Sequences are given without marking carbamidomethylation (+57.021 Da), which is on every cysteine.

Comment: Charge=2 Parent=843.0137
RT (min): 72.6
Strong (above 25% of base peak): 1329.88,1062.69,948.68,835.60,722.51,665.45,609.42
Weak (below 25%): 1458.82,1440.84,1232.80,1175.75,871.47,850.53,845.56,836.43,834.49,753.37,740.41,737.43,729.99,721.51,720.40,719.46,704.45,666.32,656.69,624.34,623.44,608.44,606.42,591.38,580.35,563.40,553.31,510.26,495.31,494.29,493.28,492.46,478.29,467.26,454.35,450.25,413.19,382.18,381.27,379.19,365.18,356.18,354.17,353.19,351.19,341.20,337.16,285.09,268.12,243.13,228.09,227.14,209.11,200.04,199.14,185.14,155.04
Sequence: ILEPGLNILIPVLDR[+10.0083]
How sure: very high, 99%
Modified residues: a heavy SILAC label on R15
Intensity explained: 74%
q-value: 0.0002
Taxon: Homo sapiens
Order not fixed by the main ion series: P11-V12, L13-D14
Fragment matches: y1 (185.14), a2 (199.14), b2-H2O (209.11), b2 (227.14), b3 (356.18), y3 (413.19), b5-H2O (492.46), b5-NH3 (493.28), y4-NH3 (495.31), b5 (510.26), y5-H2O (591.38), b6-NH3 (606.42), y5 (609.42), b6 (623.44), y12 2+ (665.45), y6-H2O (704.45), b7-H2O (719.46), y6 (722.51), y13 2+ (729.99), b7 (737.43), y7 (835.60), y7 M+1 (836.43), b8 (850.53), y8 (948.68), y9 (1062.69), y10 (1175.75), y11 (1232.80), y12 (1329.88), y13-H2O (1440.84), y13 (1458.82)

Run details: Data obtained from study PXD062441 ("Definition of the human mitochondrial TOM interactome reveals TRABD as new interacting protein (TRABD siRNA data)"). Taxonomy: Homo sapiens. Sample conditions: strain: HEK293 Flp-In T-REx; material: whole cell lysate; medium: SILAC DMEM high glucose with 10% dialyzed FBS; time: 72 h after siRNA transfection; silac mix: TRABD siRNA versus non-targeting siRNA. The protease used was trypsin. How were the spectra acquired? On Orbitrap Ascend, using HCD. The fragment scans are low resolution (about ±0.5 m/z).